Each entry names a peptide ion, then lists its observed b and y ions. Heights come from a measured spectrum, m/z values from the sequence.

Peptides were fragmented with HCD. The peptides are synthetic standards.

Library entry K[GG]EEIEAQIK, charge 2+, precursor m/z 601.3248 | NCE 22
147.113 49 y1
260.197 31 y2
372.188 100 b2
459.293 37 y4
501.230 43 b3
588.335 68 y5
701.419 79 y6
743.357 42 b5
814.394 24 b6
830.462 77 y7
942.453 37 b7
959.504 25 y8
1055.537 50 b8

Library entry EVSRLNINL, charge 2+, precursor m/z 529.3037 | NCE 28
132.102 26 y1
229.118 52 b2
246.145 47 y2
350.193 5 b6^2
359.229 6 y3
406.735 3 b7^2
463.756 4 b8^2
472.251 8 b4
585.336 8 b5
699.378 65 b6
812.462 100 b7
829.489 48 y7
926.505 43 b8

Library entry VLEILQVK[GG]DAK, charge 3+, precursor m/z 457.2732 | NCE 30
147.113 20 y1
213.160 64 b2
218.150 56 y2
288.161 1 y4^2
333.177 34 y3
337.695 4 y5^2
342.202 46 b3
401.725 4 y6^2
455.286 31 b4
458.267 24 y7^2
514.809 7 y8^2
568.370 10 b5
575.315 93 y4
635.872 5 y10^2
674.383 100 y5
696.429 6 b6
802.442 68 y6
915.526 73 y7
1028.610 17 y8
1157.652 2 y9

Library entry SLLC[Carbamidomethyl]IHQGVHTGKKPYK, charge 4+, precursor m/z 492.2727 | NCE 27
147.113 1 y1
201.123 12 b2
407.229 2 y3
411.248 1 y7^2
479.777 1 y8^2
498.284 2 y13^3
551.628 16 y14^3
557.822 2 y10^2
589.323 100 y15^3
621.851 3 y11^2
627.017 4 y16^3
690.381 8 y12^2
746.923 9 y13^2
821.488 2 y7
826.938 2 y14^2

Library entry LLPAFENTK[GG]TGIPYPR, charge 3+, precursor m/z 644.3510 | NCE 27
175.119 2 y1
227.175 18 b2
266.648 18 y4^2
272.172 8 y2
435.235 3 y3
523.293 2 y8^2
532.288 100 y4
630.838 1 y10^2
645.372 4 y5
702.393 13 y6
768.894 4 y12^2
803.441 14 y7
852.939 34 y14^2
1045.579 2 y8
1146.627 2 y9
1260.670 2 y10
1389.712 1 y11

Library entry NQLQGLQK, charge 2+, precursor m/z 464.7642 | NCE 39
147.113 60 y1
243.109 84 b2
275.171 58 y2
356.193 20 b3
388.255 23 y3
445.277 100 y4
573.336 36 y5
686.420 49 y6

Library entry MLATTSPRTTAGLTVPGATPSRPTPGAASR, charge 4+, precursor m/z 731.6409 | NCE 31
175.119 2 y1
245.132 13 b2
316.169 6 b3
417.217 2 b4
474.920 16 y15^3
548.797 6 y11^2
558.299 1 y6
599.320 3 y12^2
634.839 3 y13^2
663.350 10 y14^2
701.872 1 b14^2
711.876 100 y15^2
756.400 2 y8
761.410 5 y16^2
773.756 3 y24^3
802.766 6 y25^3
811.934 6 y17^2
836.449 8 y26^3
864.458 2 b27^3
868.476 1 y18^2
870.132 15 y27^3
888.138 5 b28^3
893.811 40 y28^3
896.987 1 y19^2
931.505 5 y29^3
932.505 4 y20^2
1188.604 2 b12
1301.688 2 b13
1402.736 2 b14
1501.804 3 b15